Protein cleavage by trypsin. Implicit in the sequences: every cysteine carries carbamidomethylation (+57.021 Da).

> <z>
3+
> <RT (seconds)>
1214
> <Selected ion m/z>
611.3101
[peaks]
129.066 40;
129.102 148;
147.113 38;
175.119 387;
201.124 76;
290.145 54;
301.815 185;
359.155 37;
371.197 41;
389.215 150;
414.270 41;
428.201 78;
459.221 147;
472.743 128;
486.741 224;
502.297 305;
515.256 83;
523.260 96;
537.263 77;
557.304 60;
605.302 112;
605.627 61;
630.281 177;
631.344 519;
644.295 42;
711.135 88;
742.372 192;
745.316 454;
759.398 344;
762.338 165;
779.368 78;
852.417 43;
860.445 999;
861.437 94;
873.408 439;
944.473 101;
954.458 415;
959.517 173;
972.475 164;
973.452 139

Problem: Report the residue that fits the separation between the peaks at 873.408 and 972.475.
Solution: The gap equals 99.067 and corresponds to valine (V), which has a residue mass of 99.068.

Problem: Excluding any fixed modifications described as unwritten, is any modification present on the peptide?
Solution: The answer is no.

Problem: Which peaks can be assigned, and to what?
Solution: [(175.119, "y1+"), (290.145, "y2+"), (389.215, "y3+"), (502.297, "y4+"), (631.344, "y5+"), (759.398, "y6+"), (860.445, "y7+"), (959.517, "y8+"), (129.066, "b2+"), (359.155, "b4+"), (515.256, "b5+"), (630.281, "b6+"), (745.316, "b7+"), (873.408, "b8+"), (972.475, "b9+"), (486.741, "b9++"), (537.263, "b10++"), (742.372, "y6-NH3+"), (428.201, "b8-H2O++"), (954.458, "b9-H2O+"), (944.473, "a9+"), (605.302, "precursor-H2O+++"), (605.627, "precursor-NH3+++"), (201.124, "int VT")]

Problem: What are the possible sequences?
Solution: GATERDDKVTQELVDR [high]

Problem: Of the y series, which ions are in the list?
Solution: y1, y2, y3, y4, y5, y6, y7 and y8.

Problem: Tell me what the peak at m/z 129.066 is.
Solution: m/z 129.066 is labelled b2+, which refers to the first 2 residues (GA), charge 1+.

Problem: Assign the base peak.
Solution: m/z 860.445 is due to y7+, that is, the last 7 residues (TQELVDR), charge 1+.